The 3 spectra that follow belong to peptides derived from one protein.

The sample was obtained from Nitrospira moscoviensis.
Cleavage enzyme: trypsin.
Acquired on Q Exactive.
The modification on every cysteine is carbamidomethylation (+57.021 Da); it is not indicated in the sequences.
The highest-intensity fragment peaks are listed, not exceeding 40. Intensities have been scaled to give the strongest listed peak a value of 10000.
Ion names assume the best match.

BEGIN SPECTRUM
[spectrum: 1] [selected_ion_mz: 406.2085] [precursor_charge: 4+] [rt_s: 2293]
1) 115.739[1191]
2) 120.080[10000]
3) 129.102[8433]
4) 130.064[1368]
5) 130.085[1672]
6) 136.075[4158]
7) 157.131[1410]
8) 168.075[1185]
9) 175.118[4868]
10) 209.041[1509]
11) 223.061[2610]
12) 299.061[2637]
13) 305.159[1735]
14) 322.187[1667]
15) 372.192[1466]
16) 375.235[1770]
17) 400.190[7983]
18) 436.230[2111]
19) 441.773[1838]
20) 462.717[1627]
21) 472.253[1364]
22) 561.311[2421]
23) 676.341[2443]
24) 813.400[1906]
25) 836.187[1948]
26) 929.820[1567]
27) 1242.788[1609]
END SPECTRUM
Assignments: 175.12 = y1; 375.24 = y3; 561.31 = y4; 676.34 = y5; 813.40 = y6; 400.19 = b3; 462.72 = y7-17^2; 372.19 = a3
Likeliest peptide: RENPALQHDWSLR, 0.99

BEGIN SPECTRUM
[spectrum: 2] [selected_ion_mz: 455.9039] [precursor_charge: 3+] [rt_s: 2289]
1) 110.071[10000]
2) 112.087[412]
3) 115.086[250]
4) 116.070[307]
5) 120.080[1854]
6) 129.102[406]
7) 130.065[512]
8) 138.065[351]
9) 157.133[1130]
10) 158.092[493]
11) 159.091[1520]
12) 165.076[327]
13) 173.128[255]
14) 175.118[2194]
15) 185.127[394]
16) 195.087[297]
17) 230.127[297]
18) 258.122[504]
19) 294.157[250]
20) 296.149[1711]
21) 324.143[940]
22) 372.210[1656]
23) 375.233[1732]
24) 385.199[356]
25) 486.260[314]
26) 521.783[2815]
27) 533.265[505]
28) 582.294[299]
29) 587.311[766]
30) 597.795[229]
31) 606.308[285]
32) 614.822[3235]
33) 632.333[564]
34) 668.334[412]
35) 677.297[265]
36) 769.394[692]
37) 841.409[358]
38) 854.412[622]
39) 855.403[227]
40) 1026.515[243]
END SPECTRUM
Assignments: 175.12 = y1; 375.23 = y3; 587.31 = y5; 294.16 = y5^2; 372.21 = y6^2; 486.26 = y8^2; 521.78 = y9^2; 614.82 = y10^2; 324.14 = b2; 158.09 = y1-17; 841.41 = y7-17; 606.31 = y10-17^2; 296.15 = a2; 157.13 = internal-AI-28; 185.13 = internal-AI; 230.13 = internal-WA-28; 258.12 = internal-WA; 110.07 = H immonium; 112.09 = R-17 immonium; 159.09 = W immonium
Likeliest peptide: HWAIDRPDSLR, 0.99

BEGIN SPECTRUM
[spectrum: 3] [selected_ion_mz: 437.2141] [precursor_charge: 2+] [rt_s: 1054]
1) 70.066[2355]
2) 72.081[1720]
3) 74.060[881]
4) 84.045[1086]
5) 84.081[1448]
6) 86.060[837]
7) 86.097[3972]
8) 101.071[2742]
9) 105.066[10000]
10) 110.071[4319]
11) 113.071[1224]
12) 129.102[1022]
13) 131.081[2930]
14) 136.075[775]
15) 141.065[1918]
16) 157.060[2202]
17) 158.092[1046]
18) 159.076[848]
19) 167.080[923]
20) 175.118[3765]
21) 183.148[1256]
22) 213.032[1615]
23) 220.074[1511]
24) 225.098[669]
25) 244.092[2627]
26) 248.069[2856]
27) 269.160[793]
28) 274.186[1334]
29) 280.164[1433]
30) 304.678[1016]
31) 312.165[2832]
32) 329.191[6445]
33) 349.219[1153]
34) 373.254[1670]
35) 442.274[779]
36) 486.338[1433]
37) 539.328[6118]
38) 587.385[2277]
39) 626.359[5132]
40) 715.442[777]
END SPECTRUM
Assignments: 175.12 = y1; 329.19 = y3; 442.27 = y4; 539.33 = y5; 626.36 = y6; 248.07 = b2; 158.09 = y1-17; 312.17 = y3-17; 304.68 = y6-18^2; 220.07 = a2; 70.07 = P immonium; 86.10 = L/I immonium
Likeliest peptide: SCSPIPGR, 0.99
Apparently also in the isolation window: GTQTLVVR [z=2] - 159.08 = b2; 274.19 = y2; 373.25 = y3; 486.34 = y4; 587.39 = y5; 715.44 = y6

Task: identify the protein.
Alpha-1,4-glucan:maltose-1-phosphate maltosyltransferase (glgE, A0A0K2GI06).

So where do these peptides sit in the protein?
SCSPIPGR (208-215), HWAIDRPDSLR (529-539), RENPALQHDWSLR (550-562).

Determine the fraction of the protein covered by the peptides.
32 of 664 amino acid residues (5%).